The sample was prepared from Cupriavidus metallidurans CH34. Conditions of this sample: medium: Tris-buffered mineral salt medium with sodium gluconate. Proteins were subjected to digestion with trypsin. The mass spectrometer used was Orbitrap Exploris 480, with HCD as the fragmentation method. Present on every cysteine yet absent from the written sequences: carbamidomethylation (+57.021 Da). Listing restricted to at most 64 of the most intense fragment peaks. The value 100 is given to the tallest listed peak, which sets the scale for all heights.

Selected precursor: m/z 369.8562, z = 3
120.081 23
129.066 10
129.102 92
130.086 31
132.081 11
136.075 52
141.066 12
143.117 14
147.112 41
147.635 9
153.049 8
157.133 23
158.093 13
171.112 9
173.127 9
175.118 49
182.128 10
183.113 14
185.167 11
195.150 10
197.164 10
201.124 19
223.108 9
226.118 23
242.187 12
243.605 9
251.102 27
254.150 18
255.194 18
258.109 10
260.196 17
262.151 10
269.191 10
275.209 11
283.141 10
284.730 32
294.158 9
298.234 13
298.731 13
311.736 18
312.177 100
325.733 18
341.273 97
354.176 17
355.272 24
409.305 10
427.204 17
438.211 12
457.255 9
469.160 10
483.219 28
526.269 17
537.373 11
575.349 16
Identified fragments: 158.093 (y(1)-NH3), 175.118 (y(1)), 226.118 (b(2)), 258.109 (int. GAE), 283.141 (b(3)), 312.177 (y(2)), 354.176 (b(4)), 427.204 (y(3)), 483.219 (b(5)), 526.269 (y(4))
Assignment: PQGAEVVDHR
Reliability: 99%
PTMs: none
Formula: C46H74N16O16
Monoisotopic mass: 1106.5469 Da
Error: -0.1 ppm
Share of listed intensity explained: 25%
Neutral mass: 1106.547 Da
Stretches of unproven order: P1-Q2